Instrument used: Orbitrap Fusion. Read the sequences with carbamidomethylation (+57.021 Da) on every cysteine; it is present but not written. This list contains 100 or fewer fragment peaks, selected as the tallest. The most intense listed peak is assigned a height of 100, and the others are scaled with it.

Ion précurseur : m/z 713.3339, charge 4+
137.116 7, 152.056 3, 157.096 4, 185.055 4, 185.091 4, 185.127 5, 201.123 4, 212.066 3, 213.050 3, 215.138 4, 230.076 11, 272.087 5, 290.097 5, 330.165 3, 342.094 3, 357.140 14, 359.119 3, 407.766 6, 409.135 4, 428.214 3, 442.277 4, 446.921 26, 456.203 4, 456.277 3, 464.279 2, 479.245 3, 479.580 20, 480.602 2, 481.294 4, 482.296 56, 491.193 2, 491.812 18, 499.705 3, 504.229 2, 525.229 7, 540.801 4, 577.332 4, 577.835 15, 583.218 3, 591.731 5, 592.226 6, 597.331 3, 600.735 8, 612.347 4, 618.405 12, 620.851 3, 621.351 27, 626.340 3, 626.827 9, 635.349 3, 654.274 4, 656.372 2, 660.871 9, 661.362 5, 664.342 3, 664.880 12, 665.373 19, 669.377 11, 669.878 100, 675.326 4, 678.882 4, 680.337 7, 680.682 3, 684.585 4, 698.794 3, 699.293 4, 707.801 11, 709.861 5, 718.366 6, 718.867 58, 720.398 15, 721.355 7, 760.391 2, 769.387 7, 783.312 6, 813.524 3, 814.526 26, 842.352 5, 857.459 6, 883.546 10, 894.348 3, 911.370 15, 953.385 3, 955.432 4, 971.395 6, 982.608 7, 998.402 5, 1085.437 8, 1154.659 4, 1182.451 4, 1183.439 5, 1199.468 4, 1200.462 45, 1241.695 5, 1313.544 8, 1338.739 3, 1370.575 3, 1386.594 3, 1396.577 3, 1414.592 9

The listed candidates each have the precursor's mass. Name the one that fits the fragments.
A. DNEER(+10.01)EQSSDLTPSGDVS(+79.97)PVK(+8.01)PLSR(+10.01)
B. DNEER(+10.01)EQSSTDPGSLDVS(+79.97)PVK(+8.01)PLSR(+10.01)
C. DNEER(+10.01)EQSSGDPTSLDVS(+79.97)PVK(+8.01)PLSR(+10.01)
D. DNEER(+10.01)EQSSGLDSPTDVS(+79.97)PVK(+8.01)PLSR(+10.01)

(A)

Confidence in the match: 99%
Interpreted peaks: 157.10 [int. PS-CO]; 185.09 [int. PS]; 185.13 [y1]; 201.12 [int. LS]; 212.07 [b2-H2O]; 213.05 [b2-NH3]; 215.14 [int. LT]; 230.08 [b2]; 272.09 [int. SSD-H2O]; 290.10 [int. SSD]; 330.17 [int. DLT]; 342.09 [b3-NH3]; 357.14 [int. PSGD]; 359.12 [b3]; 407.77 [y7++]; 442.28 [y8-H3PO4++]; 456.20 [int. PSGDV]; 464.28 [y4-H2O]; 479.58 [y13+++]; 482.30 [y4]; 491.19 [b8-NH3++]; 491.81 [y9-H3PO4++]; 499.71 [b8++]; 540.80 [y9++]; 577.84 [y11-H3PO4++]; 591.73 [b10-H2O++]; 592.23 [b10-NH3++]; 600.74 [b10++]; 618.41 [y5]; 621.35 [y12-H3PO4++]; 626.83 [y11++]; 654.27 [b5]; 669.88 [y13-H3PO4++]; 684.59 [y24++++]; 698.79 [b12-H2O++]; 699.29 [b12-NH3++]; 707.80 [b12++]; 709.86 [y13-H2O++]; 718.87 [y13++]; 720.40 [y14-H3PO4++]; 760.39 [y14-H2O++]; 769.39 [y14++]; 783.31 [b6]; 814.53 [y7]; 883.55 [y8-H3PO4]; 894.35 [b7-NH3]; 911.37 [b7]; 982.61 [y9-H3PO4]; 998.40 [b8]; 1085.44 [b9]; 1154.66 [y11-H3PO4]; 1182.45 [b10-H2O]; 1183.44 [b10-NH3]; 1200.46 [b10]; 1241.70 [y12-H3PO4]; 1313.54 [b11]; 1338.74 [y13-H3PO4]; 1386.59 [a12]; 1396.58 [b12-H2O]; 1414.59 [b12]